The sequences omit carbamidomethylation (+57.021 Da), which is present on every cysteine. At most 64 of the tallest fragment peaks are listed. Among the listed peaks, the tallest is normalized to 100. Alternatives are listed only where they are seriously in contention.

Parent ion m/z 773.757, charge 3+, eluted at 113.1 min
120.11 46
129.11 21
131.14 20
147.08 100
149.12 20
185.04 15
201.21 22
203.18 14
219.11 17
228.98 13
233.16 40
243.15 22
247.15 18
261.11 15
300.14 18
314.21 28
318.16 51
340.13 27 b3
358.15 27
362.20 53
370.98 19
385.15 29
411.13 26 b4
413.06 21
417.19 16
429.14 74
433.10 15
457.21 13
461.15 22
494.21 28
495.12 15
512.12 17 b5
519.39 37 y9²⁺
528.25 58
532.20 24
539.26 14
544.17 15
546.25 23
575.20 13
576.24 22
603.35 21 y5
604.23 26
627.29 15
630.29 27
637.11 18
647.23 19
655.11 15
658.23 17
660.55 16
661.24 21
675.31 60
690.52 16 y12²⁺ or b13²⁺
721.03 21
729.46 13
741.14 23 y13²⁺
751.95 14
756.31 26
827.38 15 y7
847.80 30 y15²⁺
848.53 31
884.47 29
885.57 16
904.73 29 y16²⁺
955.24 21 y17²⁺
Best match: (-17.03)-QDLATLDVTKLTPLSHEVISR
Conf.: near certain
Modified residues: cyclisation to pyroglutamate on the N-terminus; Chemical formula: C102H171N27O34; Monoisotopic mass: 2318.2482 Da; Matched intensity: 16%; Bond coverage: 8 of 20; Protein's organism: Mus musculus; Measured neutral mass: 2318.249 Da; Residues the ladder does not order: Q1-L3, D7-V8, T9-T12, P13-L14, S15-H16, E17-R21

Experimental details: Sample organism: Mus musculus. Sample details: material: foetal testis; time: embryonic day 16.5; genotype: wild type; treatment: benzonase; extract: anti-HA immunoprecipitation. Cleaved with trypsin. The peptide ions were fragmented by HCD; the mass spectrometer was Orbitrap Fusion Lumos. Fragment m/z values are accurate only to about 0.5.